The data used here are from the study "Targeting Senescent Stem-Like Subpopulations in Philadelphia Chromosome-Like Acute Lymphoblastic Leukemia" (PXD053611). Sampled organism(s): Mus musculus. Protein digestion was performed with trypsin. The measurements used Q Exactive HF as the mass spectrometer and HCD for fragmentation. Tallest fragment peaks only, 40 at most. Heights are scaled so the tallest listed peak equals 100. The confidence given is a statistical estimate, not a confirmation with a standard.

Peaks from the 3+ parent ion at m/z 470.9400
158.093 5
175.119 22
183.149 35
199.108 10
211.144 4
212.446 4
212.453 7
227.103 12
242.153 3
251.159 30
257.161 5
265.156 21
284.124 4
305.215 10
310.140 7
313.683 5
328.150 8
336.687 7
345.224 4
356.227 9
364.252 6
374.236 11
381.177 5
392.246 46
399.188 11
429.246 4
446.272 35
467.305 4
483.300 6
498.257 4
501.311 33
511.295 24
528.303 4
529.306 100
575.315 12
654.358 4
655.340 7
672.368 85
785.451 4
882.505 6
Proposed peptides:
  (+304.21)-SHPLPETAVR (high)
Formula: C56[13C]7H104N16[15N]2O18; Theoretical neutral mass: 1409.7952 Da; Bonds covered: 8 of 9; Source protein: Pre-mRNA-splicing factor SYF1 (Xab2, Q9DCD2); Protein positions: 158-167; Organism: Mus musculus; Order not shown by the fragments: A8-V9
Fragment ions:
158.093 5 y_1-17
175.119 22 y_1
183.149 35 internal-PL-28
199.108 10 internal-PE-28
211.144 4 internal-PL
212.446 4 unknown
212.453 7 unknown
227.103 12 internal-PE
242.153 3 unknown
251.159 30 unknown
257.161 5 y_2-17
265.156 21 b_2^2
284.124 4 unknown
305.215 10 intact tag
310.140 7 internal-PET-18
313.683 5 b_3^2
328.150 8 internal-PET
336.687 7 y_6^2
345.224 4 y_3
356.227 9 unknown
364.252 6 a_1
374.236 11 unknown
381.177 5 unknown
392.246 46 b_1
399.188 11 internal-PETA
429.246 4 y_4-17
446.272 35 y_4
467.305 4 unknown
483.300 6 unknown
498.257 4 internal-PETAV
501.311 33 a_2
511.295 24 b_2-18
528.303 4 unknown
529.306 100 b_2
575.315 12 y_5
654.358 4 y_6-18
655.340 7 y_6-17
672.368 85 y_6
785.451 4 y_7
882.505 6 y_8